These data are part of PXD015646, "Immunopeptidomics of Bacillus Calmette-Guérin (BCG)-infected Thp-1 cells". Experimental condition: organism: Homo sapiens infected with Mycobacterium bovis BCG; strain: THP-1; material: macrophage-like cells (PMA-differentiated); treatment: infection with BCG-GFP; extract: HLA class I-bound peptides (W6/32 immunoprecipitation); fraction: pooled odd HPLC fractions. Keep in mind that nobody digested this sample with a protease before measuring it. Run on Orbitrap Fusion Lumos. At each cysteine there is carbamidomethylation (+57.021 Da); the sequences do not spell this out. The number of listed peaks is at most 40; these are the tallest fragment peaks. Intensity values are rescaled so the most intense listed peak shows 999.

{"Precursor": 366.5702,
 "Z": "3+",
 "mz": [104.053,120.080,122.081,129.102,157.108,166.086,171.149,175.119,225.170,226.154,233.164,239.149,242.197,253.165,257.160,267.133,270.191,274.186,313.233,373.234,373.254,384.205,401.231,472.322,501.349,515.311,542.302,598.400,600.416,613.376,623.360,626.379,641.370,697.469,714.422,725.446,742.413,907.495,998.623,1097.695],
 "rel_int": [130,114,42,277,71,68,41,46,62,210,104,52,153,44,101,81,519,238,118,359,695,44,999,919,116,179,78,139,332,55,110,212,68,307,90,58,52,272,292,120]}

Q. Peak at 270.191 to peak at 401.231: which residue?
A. They sit 131.040 apart, and that matches methionine (M) (residue mass 131.040).

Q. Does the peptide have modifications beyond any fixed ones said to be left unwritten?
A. The answer is no.

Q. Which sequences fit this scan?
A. RLMPKVVRV
Match probability: 99%

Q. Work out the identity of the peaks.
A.
- immonium M, 104.053
- int(PK), 226.154
- a2, 242.197
- b2-NH3, 253.165
- y2-NH3, 257.160
- b2, 270.191
- y2, 274.186
- a3, 373.234
- y3, 373.254
- b3-NH3, 384.205
- b3, 401.231
- y4, 472.322
- y5, 600.416
- b5, 626.379
- y6, 697.469
- b6, 725.446
- parent, 1097.695

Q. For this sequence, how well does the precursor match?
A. The mass error is -1.4 ppm, as the calculated m/z is 366.5707.